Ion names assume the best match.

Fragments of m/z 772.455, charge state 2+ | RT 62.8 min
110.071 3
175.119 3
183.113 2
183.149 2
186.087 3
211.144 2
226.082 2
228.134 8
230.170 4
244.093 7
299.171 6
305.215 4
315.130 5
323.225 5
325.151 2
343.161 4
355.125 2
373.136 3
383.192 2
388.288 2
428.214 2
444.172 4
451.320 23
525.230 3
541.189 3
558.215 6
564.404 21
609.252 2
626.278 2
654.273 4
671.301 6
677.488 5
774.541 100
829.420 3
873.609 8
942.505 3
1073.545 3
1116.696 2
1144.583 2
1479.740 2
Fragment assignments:
y1 +K[TMTpro]	451.320
y2 +L	564.404
y3 +I	677.488
y4 +P	774.541
y5 +V	873.609
y7 +NE	1116.696
b2 +IN	228.134
b3 +A	299.171
b4 +E	428.214
b6 +NE	671.301
b5-NH3	525.230
b6-NH3	654.273
int(PI-CO)	183.149
int(NA)	186.087
int(PI)	211.144
int(EN-H2O)	226.082
int(EN)	244.093
int(NAE)	315.130
int(NEV-H2O)	325.151
int(NEV)	343.161
int(ENE-H2O)	355.125
int(ENE)	373.136
int(AENE)	444.172
cleaved tag	305.215
Proposed sequence: INAENEVPILK[TMTpro], firm, 99%
PTMs: a TMTpro tag on K11 | Calculated mass: 1542.8942 Da | Source protein: Centrosomal protein 170B (Cep170b, D4A1G8) | Protein positions: 1462-1472 | Species: Rattus norvegicus | Neutral mass: 1542.895 Da | Order not shown by the fragments: I1-N2, N5-E6

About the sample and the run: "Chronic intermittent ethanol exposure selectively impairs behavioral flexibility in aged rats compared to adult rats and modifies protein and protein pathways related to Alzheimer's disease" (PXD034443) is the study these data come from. Source organism: Rattus norvegicus. Experimental condition: material: hippocampus; time: young adult (8 weeks old at start); tmt mix: ethanol gavage and water gavage rats; fraction: 16. enzyme=trypsin. Acquisition was done on Q Exactive HF.